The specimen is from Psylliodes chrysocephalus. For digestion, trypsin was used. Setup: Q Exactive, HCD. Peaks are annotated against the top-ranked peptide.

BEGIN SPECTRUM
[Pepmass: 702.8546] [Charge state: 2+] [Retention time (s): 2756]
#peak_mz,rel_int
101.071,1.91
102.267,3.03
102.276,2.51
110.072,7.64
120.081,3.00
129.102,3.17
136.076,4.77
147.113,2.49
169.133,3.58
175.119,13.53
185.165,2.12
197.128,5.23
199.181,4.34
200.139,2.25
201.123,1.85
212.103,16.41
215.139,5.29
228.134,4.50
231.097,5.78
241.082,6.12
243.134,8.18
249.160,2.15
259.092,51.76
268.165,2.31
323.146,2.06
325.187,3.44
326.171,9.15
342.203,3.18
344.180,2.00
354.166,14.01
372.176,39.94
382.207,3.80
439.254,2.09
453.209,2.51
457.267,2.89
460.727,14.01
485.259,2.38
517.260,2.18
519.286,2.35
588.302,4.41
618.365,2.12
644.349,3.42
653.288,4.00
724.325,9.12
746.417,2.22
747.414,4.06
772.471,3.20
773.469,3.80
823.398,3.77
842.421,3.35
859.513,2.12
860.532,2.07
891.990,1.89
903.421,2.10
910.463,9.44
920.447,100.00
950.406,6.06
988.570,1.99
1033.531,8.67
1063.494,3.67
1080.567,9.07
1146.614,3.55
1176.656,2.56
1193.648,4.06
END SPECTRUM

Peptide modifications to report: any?
No modifications to list.

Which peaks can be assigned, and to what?
175.119,y1 +R
453.209,y3 +YD
653.288,y5 +AE
724.325,y6 +A
823.398,y7 +V
920.447,y8 +P
460.727,y8(2+)
1033.531,y9 +I
1146.614,y10 +I
259.092,b2 +EE
372.176,b3 +I
485.259,b4 +I
903.421,y8-17
241.082,b2-18
354.166,b3-18
231.097,a2
344.180,a3
457.267,a4
169.133,int. PV-28
197.128,int. PV
215.139,int. EI-28
243.134,int. EI
268.165,int. PVA
136.076,imm Y

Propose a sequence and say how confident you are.
EEIIPVAAEYDR
Assignment confidence: 0.99

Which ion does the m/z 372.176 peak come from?
m/z 372.176 = b3; the first 3 residues (EEI), charge 1+.